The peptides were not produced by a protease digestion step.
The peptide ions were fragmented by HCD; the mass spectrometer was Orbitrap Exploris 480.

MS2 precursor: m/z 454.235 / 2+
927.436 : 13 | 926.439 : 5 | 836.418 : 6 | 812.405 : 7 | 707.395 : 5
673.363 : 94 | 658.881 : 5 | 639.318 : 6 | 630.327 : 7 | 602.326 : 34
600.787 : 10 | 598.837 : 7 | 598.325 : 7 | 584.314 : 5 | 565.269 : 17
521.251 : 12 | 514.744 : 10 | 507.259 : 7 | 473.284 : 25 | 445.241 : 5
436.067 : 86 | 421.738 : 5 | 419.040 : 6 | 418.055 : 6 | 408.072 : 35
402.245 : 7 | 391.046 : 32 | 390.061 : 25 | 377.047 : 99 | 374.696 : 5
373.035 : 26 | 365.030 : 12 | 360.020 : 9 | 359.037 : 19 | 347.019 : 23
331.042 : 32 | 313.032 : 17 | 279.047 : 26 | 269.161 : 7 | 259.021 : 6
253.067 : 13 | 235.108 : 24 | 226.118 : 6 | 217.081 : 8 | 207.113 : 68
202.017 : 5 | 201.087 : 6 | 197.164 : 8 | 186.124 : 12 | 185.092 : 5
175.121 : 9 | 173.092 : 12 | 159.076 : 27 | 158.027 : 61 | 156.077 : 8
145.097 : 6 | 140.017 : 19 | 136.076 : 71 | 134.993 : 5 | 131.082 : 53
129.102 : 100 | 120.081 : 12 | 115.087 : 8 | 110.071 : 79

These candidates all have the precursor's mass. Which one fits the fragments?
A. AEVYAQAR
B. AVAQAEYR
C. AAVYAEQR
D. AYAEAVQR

Option D: AYAEAVQR. Matching the b and y ions to the spectrum gives 4 for A, 2 for B, 2 for C and 6 for D.

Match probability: 99%
Assigned peaks: y6 673.363, Y immonium 136.076, a2 207.113, y5 602.326, y4 473.284, b2 235.108, y1 175.121, y3 402.245, y5-H2O 584.314